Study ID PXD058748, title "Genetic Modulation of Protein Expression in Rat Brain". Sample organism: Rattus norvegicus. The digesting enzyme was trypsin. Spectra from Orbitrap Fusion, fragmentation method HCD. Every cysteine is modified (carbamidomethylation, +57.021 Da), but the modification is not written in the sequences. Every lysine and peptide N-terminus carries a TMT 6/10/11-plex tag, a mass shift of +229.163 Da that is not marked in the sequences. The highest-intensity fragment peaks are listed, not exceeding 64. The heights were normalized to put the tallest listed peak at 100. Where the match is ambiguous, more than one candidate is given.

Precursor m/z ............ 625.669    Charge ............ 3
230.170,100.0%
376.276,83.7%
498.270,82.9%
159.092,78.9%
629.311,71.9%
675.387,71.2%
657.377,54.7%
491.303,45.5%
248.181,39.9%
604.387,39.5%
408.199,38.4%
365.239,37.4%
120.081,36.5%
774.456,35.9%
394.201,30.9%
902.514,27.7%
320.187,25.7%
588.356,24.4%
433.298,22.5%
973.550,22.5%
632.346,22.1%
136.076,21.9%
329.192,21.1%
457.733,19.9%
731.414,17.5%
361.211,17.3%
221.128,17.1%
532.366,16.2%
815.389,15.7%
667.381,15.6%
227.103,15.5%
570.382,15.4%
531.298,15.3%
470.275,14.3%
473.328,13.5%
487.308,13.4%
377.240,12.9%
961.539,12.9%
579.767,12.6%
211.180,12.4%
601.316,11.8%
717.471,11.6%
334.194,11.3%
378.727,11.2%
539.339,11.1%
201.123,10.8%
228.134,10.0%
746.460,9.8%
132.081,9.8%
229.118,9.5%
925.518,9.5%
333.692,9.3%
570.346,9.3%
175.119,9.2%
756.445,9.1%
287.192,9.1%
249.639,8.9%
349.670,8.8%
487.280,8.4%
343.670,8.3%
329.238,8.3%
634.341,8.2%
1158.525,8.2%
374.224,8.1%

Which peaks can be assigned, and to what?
{"159.092": "Imm-W", "230.170": "tag ion", "249.639": "b2 2+", "361.211": "b1", "376.276": "y1", "408.199": "b4 2+", "457.733": "b5 2+", "470.275": "a2", "491.303": "y2", "498.270": "b2", "579.767": "b7 2+", "601.316": "a3", "604.387": "y3", "629.311": "b3", "717.471": "y4", "815.389": "b4", "961.539": "y6", "1158.525": "b7"}

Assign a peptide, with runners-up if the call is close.
1) MHMWVEDLLDK	99%

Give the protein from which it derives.
Prenylcysteine oxidase 1 (Pcyox1, Q99ML5), residues 152 to 162.